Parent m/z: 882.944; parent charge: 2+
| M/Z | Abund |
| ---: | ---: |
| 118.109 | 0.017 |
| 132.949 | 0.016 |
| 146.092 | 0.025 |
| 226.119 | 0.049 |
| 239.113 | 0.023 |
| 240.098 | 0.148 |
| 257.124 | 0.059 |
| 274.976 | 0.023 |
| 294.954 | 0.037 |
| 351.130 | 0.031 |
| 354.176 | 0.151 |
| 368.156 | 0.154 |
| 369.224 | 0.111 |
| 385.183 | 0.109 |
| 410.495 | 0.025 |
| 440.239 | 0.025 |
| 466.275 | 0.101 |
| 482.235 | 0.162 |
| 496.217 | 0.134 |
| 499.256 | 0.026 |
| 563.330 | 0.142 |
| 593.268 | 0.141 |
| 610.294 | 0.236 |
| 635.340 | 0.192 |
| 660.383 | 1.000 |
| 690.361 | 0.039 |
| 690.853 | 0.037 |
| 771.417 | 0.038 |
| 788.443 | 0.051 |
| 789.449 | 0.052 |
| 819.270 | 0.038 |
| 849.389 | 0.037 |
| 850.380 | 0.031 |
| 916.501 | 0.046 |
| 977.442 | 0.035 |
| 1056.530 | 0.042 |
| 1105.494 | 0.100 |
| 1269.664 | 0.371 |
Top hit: [-17.0265]-QQQQPQQQQPPPPPR
Assignment confidence: near certain, 99%
Alternatives: none in contention
Mods: cyclisation to pyroglutamate on the N-terminus; Elemental formula: C76H117N25O24; Theoretical neutral mass: 1763.8703 Da; Share of listed intensity explained: 91%; Bonds covered: 10 of 14; Source protein: H2.0-like homeobox protein (HLX, Q14774); Protein positions: 129-143; Organism: Homo sapiens; Measured neutral mass: 1763.873 Da; Order not shown by the fragments: Q1-Q2, P13-R15
Peak assignments: y3 369.224, y4 466.275, y5 563.330, y6 660.383, y7 788.443, y8 916.501, y11 1269.664, y11++ 635.340, b2 240.098, b3 368.156, b4 496.217, b5 593.268, b7 849.389, b8 977.442, b9 1105.494, y7-NH3 771.417, y12-NH3++ 690.853, b3-NH3 351.130, internal-QP 226.119, internal-QQ 257.124, internal-QQP 354.176, internal-QQQ 385.183, internal-QQQP 482.235, internal-PQQQQ 610.294, y7 isotope 789.449

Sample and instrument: The biological material was derived from Homo sapiens. Which fragmentation method? HCD.